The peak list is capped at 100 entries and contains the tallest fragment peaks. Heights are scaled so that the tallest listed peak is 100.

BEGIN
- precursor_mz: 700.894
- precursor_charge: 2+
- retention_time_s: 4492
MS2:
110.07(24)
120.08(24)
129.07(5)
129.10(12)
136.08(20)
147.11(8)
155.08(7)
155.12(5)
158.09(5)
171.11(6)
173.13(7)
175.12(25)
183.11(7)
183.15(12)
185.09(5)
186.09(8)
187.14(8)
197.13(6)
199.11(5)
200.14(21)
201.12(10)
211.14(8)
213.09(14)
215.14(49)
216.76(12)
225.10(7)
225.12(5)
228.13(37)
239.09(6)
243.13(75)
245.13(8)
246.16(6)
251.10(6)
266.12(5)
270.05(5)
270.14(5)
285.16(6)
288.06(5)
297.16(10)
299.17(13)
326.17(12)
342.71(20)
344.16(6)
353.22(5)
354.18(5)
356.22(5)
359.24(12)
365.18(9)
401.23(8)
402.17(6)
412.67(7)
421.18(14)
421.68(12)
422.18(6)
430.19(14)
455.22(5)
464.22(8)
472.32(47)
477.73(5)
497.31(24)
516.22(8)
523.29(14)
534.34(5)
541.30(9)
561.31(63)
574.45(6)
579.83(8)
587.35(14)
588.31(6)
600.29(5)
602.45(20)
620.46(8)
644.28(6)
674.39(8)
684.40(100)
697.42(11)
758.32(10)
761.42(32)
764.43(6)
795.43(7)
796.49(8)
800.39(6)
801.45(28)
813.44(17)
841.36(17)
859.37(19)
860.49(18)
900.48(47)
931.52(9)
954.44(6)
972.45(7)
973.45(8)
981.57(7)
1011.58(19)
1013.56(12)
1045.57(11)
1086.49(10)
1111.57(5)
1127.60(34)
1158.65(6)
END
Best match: EIINAVSIPVM[+15.9949]AK
Assignment confidence: 0.99
PTMs: oxidation on M11; Molecular formula: C62H109N15O19S; Monoisotopic mass: 1399.7745 Da; Explained intensity: 32%; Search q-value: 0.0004; Observed mass: 1399.773 Da
Fragment ions: 147.11 y1 | 365.18 y3 | 561.31 y5 | 674.39 y6 | 761.42 y7 | 860.49 y8 | 931.52 y9 | 1045.57 y10 | 523.29 y10(2+) | 1158.65 y11 | 579.83 y11(2+) | 243.13 b2 | 356.22 b3 | 541.30 b5 | 129.10 y1-18 | 200.14 y2-18 | 201.12 y2-17 | 497.31 y5-64 | 697.42 y7-64 | 796.49 y8-64 | 981.57 y10-64 | 225.12 b2-18 | 215.14 a2 | 285.16 internal NAV | 299.17 internal INA | 344.16 internal PVM[+15.9949]
Another precursor seems to contribute: YSHQQNTINLSEPDILAR (3+), giving 175.12 y1 | 246.16 y2 | 251.10 b2 | 359.24 y3 | 472.32 y4 | 516.22 b4 | 587.35 y5 | 644.28 b5 | 684.40 y6 | 758.32 b6 | 813.44 y7 | 859.37 b7 | 900.48 y8 | 972.45 b8 | 1013.56 y9 | 1086.49 b9 | 1127.60 y10

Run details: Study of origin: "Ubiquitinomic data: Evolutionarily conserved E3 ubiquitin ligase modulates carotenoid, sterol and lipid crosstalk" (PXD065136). The analysed material came from Phaffia rhodozyma. The study asks how the E3 ubiquitin ligase PTR1 regulates carotenoid, sterol and lipid metabolism in the astaxanthin-producing yeast Xanthophyllomyces dendrorhous. Ubiquitinated peptides from wild-type strain CBS 6938 cells were compared with those from a PTR1-disrupted mutant. Sample conditions: strain: CBS 6938; genotype: wild type; material: cells; time: 12 h culture; extract: K-ε-GG ubiquitin remnant peptide enrichment. Digested with trypsin. MS instrument: Q Exactive HF-X | fragmentation: HCD.